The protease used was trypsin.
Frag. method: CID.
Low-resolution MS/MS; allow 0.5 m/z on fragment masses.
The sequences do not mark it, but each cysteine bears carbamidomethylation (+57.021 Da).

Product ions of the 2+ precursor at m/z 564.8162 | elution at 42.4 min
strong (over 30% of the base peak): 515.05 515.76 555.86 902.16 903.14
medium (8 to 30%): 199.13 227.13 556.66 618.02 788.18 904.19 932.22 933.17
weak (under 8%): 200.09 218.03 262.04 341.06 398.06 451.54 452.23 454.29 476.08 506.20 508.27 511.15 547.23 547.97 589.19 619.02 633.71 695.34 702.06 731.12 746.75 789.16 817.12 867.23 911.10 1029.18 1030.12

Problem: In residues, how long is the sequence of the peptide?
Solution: It has 10 residues.

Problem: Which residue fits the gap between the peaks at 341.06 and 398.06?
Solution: Gap: 57.00 | Match: glycine (G) | Residue mass: 57.02

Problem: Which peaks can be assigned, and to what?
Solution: 262.04 [y_2 +DK] | 618.02 [y_5 +NLE] | 731.12 [y_6 +L] | 788.18 [y_7 +G] | 902.16 [y_8 +N] | 451.54 [y_8^2] | 508.27 [y_9^2 +I] | 227.13 [b_2 +II] | 341.06 [b_3 +N] | 398.06 [b_4 +G] | 511.15 [b_5 +L] | 867.23 [b_8 +NLE] | 199.13 [a_2] | 555.86 [precursor-H2O^2] | 619.02 [y_5 M+1] | 789.16 [y_7 M+1] | 903.14 [y_8 M+1]

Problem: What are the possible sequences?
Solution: IINGLNLEDK (secure)

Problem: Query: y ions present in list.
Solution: y2, y5, y6, y7, y8 and y9.